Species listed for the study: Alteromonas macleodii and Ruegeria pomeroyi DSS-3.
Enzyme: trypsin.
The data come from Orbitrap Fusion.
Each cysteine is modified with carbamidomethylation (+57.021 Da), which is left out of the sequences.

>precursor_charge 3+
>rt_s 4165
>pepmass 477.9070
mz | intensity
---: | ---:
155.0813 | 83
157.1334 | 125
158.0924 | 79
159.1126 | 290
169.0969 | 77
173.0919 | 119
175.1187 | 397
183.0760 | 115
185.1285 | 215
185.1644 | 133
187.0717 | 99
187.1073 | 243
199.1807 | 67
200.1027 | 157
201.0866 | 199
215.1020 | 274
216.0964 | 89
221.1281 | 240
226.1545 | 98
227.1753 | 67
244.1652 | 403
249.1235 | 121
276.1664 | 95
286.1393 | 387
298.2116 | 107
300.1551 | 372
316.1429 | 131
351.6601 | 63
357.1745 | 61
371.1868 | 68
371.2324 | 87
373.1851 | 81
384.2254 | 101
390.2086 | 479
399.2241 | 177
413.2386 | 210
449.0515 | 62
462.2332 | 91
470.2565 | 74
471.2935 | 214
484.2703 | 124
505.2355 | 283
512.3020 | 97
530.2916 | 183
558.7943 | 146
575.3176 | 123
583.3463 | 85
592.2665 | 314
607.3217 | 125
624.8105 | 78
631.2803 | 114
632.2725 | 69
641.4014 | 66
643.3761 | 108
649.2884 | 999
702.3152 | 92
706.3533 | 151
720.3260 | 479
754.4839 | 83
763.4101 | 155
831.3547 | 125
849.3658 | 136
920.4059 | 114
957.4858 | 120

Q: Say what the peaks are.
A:
y1 +R	175.1187
y2 +T	276.1664
y3 +N	390.2086
y4 +D	505.2355
y5 +S	592.2665
y6 +G	649.2884
y7 +A	720.3260
y8 +E	849.3658
y9 +A	920.4059
b2 +VD	215.1020
b3 +A	286.1393
b4 +L	399.2241
b5 +L	512.3020
b6 +A	583.3463
y1-NH3	158.0924
y3-NH3	373.1851
y6-H2O	631.2803
y6-H2O(2+)	316.1429
y7-H2O	702.3152
y7-H2O(2+)	351.6601
y8-H2O	831.3547
a2	187.1073
int. AL-CO	157.1334
int. AE-CO	173.0919
int. AE-H2O	183.0760
int. AL	185.1285
int. DA	187.0717
int. LL-CO	199.1807
int. AE	201.0866
int. NT	216.0964
int. LL	227.1753
int. ALL	298.2116
int. DAL	300.1551
int. DALL	413.2386

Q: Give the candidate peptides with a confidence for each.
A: VDALLAEAGSDNTR, confident, 99%

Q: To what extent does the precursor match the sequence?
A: m/z (calc) = 477.9073; error = -0.7 ppm.

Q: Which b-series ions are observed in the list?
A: b2, b3, b4, b5 and b6.

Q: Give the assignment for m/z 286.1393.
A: m/z 286.1393 is labelled b3, which refers to the first 3 residues (VDA), charge 1+.